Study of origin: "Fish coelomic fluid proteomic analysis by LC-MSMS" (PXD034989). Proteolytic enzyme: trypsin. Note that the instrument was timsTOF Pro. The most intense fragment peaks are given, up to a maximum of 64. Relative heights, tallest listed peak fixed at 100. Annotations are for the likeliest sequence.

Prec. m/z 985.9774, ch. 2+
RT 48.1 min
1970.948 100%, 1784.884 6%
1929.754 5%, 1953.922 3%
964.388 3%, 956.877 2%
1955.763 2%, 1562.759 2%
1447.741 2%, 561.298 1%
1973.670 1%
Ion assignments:
- y15+, 1784.884
- b5+, 561.298
- b13+, 1447.741
- b14+, 1562.759
- p+, 1970.948
Matches:
- ADFKVDKDTTVQVDMMK (prob. 90%)
Formula: C84H139N21O29S2; Calculated monoisotopic mass: 1969.9489 Da; Matched intensity: 87%; Observed mass: 1969.940 Da; Order not shown by the fragments: A1-D2, F3-V5, D6-V13, M15-K17